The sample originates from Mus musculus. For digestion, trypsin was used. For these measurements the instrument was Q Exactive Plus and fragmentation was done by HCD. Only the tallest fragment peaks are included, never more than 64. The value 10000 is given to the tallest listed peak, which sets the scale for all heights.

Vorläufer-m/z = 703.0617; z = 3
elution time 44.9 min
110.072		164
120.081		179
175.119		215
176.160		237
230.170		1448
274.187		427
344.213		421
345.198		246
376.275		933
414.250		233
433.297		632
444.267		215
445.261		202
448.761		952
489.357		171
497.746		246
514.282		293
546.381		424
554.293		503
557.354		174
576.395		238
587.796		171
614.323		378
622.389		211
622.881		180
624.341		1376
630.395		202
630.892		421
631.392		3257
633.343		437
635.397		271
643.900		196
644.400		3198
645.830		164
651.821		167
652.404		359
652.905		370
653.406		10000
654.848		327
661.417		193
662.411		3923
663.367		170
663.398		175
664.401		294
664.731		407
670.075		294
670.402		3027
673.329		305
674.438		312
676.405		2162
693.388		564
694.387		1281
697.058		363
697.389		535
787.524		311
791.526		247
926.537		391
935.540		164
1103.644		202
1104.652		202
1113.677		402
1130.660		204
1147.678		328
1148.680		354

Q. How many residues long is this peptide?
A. 14 residues long.

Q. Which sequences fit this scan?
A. (tmt)-DVINRS(ph)PTQLQLGK(tmt) (99%)

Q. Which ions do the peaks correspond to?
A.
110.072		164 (?)
120.081		179 (?)
175.119		215 (?)
176.160		237 (?)
230.170		1448 (cleaved tag)
274.187		427 (?)
344.213		421 (?)
345.198		246 (b1)
376.275		933 (y1)
414.250		233 (b5++)
433.297		632 (y2)
444.267		215 (b2)
445.261		202 (?)
448.761		952 (b6-H3PO4++)
489.357		171 (?)
497.746		246 (b6++)
514.282		293 (?)
546.381		424 (y3)
554.293		503 (?)
557.354		174 (b3)
576.395		238 (?)
587.796		171 (b8-H2O++)
614.323		378 (?)
622.389		211 (?)
622.881		180 (?)
624.341		1376 (?)
630.395		202 (?)
630.892		421 (?)
631.392		3257 (?)
633.343		437 (?)
635.397		271 (?)
643.900		196 (?)
644.400		3198 (?)
645.830		164 (?)
651.821		167 (b9-H2O++)
652.404		359 (?)
652.905		370 (?)
653.406		10000 (?)
654.848		327 (?)
661.417		193 (?)
662.411		3923 (?)
663.367		170 (?)
663.398		175 (?)
664.401		294 (?)
664.731		407 (?)
670.075		294 (?)
670.402		3027 (precursor-H3PO4+++)
673.329		305 (?)
674.438		312 (y4)
676.405		2162 (?)
693.388		564 (?)
694.387		1281 (?)
697.058		363 (precursor-H2O+++)
697.389		535 (precursor-NH3+++)
787.524		311 (y5)
791.526		247 (?)
926.537		391 (?)
935.540		164 (?)
1103.644		202 (?)
1104.652		202 (?)
1113.677		402 (y8)
1130.660		204 (?)
1147.678		328 (?)
1148.680		354 (?)

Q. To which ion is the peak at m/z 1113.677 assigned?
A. That peak, m/z 1113.677, is y8: the last 8 residues (PTQLQLGK), charge 1+.

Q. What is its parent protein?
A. Rho GTPase-activating protein 32 (Arhgap32, Q811P8), residues 947 to 960.

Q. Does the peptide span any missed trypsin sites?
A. 1 found, after R5.

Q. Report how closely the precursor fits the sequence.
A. m/z calculated: 703.0607. Resulting error: +1.4 ppm.